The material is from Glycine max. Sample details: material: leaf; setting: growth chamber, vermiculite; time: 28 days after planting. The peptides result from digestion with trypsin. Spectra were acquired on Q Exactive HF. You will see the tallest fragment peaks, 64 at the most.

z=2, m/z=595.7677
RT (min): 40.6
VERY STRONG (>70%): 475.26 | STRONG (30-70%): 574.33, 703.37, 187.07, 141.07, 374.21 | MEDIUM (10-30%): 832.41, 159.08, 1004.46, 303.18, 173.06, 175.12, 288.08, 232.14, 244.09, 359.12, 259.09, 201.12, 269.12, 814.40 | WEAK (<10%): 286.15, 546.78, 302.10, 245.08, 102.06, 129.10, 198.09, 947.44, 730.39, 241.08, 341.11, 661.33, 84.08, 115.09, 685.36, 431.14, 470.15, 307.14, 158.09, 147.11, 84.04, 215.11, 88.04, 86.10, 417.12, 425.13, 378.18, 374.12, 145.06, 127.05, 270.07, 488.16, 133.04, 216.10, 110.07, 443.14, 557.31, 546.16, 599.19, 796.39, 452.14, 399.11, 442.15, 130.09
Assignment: ADGDEEVTAAGR
Match probability: 0.99
Formula: C46H75N15O22; Cleavages seen: 10 of 11; Organism: Glycine max; Precursor neutral mass: 1189.521 Da; Order not shown by the fragments: A1-D2
Fragment ions:
m/z 475.26: y5
m/z 574.33: y6
m/z 703.37: y7
m/z 187.07: b2
m/z 374.21: y4
m/z 832.41: y8
m/z 159.08: a2
m/z 1004.46: y10
m/z 303.18: y3
m/z 173.06: int(DG)
m/z 175.12: y1
m/z 288.08: int(DGD)
m/z 232.14: y2
m/z 244.09: b3
m/z 359.12: b4
m/z 259.09: int(EE)
m/z 201.12: int(VT)
m/z 814.40: y8-H2O
m/z 286.15: y3-NH3
m/z 302.10: int(GDE)
m/z 245.08: int(DE)
m/z 102.06: imm E
m/z 947.44: y9
m/z 241.08: int(EE-H2O)
m/z 341.11: b4-H2O
m/z 685.36: y7-H2O
m/z 431.14: int(GDEE)
m/z 470.15: b5-H2O
m/z 158.09: y1-NH3
m/z 84.04: imm E-H2O
m/z 215.11: y2-NH3
m/z 88.04: imm D
m/z 417.12: int(DGDE)
m/z 374.12: int(DEE)
m/z 145.06: int(DG-CO)
m/z 488.16: b5
m/z 216.10: a3
m/z 557.31: y6-NH3
m/z 599.19: b6-H2O